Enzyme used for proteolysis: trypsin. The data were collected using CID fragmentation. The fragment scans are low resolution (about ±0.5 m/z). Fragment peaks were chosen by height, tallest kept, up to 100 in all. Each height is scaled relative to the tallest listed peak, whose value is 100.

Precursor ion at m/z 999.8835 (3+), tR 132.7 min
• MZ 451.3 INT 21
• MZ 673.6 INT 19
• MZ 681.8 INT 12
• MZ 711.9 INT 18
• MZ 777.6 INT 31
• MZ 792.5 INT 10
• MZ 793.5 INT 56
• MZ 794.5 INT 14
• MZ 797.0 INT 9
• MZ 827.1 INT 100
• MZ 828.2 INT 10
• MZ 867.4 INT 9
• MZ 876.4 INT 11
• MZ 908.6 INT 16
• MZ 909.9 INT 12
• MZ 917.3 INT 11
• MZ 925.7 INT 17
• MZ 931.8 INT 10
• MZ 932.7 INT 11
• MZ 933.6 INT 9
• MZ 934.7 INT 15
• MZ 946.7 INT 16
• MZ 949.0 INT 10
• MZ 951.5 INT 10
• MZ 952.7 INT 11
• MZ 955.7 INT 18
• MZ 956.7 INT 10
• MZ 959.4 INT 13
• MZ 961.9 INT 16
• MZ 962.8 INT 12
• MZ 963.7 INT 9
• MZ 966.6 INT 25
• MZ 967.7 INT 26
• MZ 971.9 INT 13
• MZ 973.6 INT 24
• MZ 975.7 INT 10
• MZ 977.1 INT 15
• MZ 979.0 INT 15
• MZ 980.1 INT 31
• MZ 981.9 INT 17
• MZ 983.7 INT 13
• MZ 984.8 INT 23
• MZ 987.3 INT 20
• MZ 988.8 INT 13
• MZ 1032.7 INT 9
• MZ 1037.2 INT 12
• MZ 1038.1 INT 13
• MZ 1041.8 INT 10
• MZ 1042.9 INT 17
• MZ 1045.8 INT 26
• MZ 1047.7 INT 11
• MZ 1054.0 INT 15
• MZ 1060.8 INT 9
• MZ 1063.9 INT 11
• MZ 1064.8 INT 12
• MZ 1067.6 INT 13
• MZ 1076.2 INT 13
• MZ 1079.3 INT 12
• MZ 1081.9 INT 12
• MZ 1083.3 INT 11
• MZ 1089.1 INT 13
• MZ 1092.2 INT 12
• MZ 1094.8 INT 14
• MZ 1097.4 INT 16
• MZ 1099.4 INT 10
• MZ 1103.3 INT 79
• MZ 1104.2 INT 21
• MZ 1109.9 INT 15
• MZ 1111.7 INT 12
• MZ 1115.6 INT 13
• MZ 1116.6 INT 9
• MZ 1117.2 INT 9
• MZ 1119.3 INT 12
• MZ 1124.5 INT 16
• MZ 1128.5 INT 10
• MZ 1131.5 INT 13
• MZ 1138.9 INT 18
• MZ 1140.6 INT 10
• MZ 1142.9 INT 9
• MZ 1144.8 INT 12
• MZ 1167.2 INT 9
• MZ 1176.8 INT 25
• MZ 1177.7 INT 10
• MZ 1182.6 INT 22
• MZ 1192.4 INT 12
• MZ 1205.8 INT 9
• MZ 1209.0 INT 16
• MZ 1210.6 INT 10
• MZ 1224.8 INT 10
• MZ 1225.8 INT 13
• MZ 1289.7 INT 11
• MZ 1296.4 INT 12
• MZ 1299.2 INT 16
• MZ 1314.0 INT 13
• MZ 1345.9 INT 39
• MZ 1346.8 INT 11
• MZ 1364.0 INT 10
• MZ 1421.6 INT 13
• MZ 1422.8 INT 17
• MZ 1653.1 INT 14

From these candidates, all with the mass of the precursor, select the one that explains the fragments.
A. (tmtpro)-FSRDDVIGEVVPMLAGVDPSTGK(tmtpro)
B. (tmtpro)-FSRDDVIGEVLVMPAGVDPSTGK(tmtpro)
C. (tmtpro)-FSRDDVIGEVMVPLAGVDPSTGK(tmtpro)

Option: C; peptide: (tmtpro)-FSRDDVIGEVMVPLAGVDPSTGK(tmtpro).

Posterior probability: 0.99
Fragment annotation:
b12²⁺ 827.1
b18²⁺ 1103.3
y5 793.5
y11 1345.9
b11²⁺ 777.6
b17²⁺ 1045.8
b15²⁺ 967.7
y1 451.3
y11²⁺ 673.6
b10²⁺ 711.9
b10 1422.8
y6 908.6
y5 iso1 794.5
y11 iso1 1346.8